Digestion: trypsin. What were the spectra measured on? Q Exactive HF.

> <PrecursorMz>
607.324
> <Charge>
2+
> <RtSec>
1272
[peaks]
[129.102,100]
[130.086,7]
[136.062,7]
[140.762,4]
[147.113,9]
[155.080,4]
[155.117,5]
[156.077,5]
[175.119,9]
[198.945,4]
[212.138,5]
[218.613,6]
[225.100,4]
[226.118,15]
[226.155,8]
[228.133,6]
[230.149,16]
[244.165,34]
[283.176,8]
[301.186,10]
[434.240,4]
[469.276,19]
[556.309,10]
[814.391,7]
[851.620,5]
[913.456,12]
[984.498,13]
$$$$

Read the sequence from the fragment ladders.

Since the precursor at m/z 607.324 has charge 2+, its neutral mass is 1212.633 Da.

y series, read from the C-terminus, beginning at water plus a proton (19.018):
y1 147.113: +128.095 = K
y2 244.165: +97.052 = P
y4 469.276: +225.111 = a gap consistent with P + Q
y5 556.309: +87.033 = S
y7 814.391: +258.082 = tentatively E + E
y8 913.456: +99.065 = V
y9 984.498: +71.042 = A
Delta (MH+ - last y): 229.14 = a gap consistent with K + T

Reading the b ions from the N-terminus, with a proton (1.007) as the start:
b2 230.149: +229.142 = a gap consistent with K + T
b3 301.186: +71.037 = A

Putting the steps together: {229.142}AV{258.082}S{225.111}PK. This is not a full sequence.

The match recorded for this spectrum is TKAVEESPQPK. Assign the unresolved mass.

TK weighs 229.143, for the gap of 229.142.
EE weighs 258.085, for the gap of 258.082.
PQ weighs 225.111, for the gap of 225.111.
Whole peptide: calculated 1212.635 Da, measured 1212.633.

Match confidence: secure
Peak identities: y1-18 = 129.102 | y2 = 244.165 | y4 = 469.276 | b2 = 230.149 | PQ internal = 226.118 | y9 = 984.498 | y8 = 913.456 | b3 = 301.186 | y5 = 556.309 | y1 = 147.113 | y2-18 = 226.155 | b3-18 = 283.176 | y1-17 = 130.086 | y7 = 814.391 | b2-18 = 212.138